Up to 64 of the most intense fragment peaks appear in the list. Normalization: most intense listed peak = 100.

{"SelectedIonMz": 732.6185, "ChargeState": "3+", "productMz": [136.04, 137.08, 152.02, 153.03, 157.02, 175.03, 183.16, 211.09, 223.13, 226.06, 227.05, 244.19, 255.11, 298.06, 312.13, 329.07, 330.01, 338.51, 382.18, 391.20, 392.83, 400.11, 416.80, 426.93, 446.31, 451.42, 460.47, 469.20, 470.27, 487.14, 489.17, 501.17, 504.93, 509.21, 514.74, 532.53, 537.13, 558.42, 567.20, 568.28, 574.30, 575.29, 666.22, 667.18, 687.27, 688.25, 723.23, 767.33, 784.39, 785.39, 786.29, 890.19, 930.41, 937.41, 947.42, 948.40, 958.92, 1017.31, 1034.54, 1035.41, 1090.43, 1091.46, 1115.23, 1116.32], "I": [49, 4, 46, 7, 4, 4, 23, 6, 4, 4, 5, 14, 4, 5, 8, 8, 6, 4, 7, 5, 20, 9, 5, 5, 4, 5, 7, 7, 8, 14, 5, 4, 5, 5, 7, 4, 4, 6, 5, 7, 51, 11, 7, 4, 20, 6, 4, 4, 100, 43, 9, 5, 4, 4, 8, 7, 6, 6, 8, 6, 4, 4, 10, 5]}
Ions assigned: 175.03 y1 +R; 329.07 y3 +GP; 487.14 y5 +SA; 574.30 y6 +S; 687.27 y7 +I; 784.39 y8 +P; 392.83 y8^2; 947.42 y9 +Y; 1034.54 y10 +S; 255.11 y2-NH3; 312.13 y3-NH3; 382.18 y4-H2O; 469.20 y5-H2O; 767.33 y8-NH3; 930.41 y9-NH3; 226.06 b2-H2O; 227.05 b2-NH3; 567.20 b5-H3PO4; 666.22 b6-H3PO4; 723.23 b7-H3PO4; 489.17 b9-H3PO4^2; 532.53 b10-H3PO4^2; 244.19 b2 or y5^2; 400.11 y4 or b4-H3PO4; 136.04 imm Y; 575.29 y6 M+1; 785.39 y8 M+1; 1035.41 y10 M+1
Candidates, best first:
1) SRS(ph)SS(ph)VGS(ph)SSSYPISSAGPR (weak)
2) SRS(ph)SS(ph)VGSS(ph)SSYPISSAGPR (very weak)
3) SRS(ph)SS(ph)VGSSS(ph)SYPISSAGPR (very weak)
The peaks do not settle the modification site.
Protein: Plectin (Plec, Q9QXS1)
Protein positions: 4389-4408
Measured neutral mass: 2194.834 Da

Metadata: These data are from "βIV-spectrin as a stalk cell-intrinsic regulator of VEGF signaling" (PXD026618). The sample was taken from Mus musculus. Recorded for this sample: material: endothelial cells; extract: phosphopeptide enrichment, TiO2. Instrument: Orbitrap Fusion Lumos. Low-resolution MS/MS; allow 0.5 m/z on fragment masses.